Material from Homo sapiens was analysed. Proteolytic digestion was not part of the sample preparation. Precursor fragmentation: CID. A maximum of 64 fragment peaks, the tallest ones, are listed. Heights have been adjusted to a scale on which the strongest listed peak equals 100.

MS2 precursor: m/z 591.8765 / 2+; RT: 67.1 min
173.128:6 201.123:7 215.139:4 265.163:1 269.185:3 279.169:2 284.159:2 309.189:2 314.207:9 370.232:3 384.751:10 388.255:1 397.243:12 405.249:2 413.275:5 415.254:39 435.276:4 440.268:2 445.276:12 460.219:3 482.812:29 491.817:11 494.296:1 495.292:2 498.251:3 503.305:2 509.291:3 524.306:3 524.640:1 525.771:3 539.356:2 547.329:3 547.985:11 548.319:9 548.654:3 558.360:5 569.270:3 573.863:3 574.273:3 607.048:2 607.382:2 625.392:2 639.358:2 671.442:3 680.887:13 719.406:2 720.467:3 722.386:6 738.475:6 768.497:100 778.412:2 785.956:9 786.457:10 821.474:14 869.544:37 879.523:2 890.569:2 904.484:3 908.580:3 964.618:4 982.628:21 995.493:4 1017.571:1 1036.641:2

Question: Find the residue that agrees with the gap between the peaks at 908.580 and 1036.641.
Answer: The gap amounts to 128.061; the matching residue is glutamine (Q) at residue mass 128.059.

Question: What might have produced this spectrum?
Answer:
  SLLTPILGIQK [0.99]

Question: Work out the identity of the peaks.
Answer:
768.497,y(7)
415.254,b(4)
869.544,y(8)
482.812,y(9)-H2O^2
982.628,y(9)
445.276,y(4)
397.243,b(4)-H2O
491.817,y(9)^2
384.751,y(7)^2
314.207,b(3)
201.123,b(2)
173.128,a(2)
738.475,b(7)
558.360,y(5)
964.618,y(9)-H2O
435.276,y(8)^2
215.139,int LT
671.442,y(6)
720.467,b(7)-H2O
908.580,b(9)
625.392,b(6)
1036.641,b(10)
607.382,b(6)-H2O
890.569,b(9)-H2O
539.356,y(10)-H2O^2
388.255,y(3)
494.296,b(5)-H2O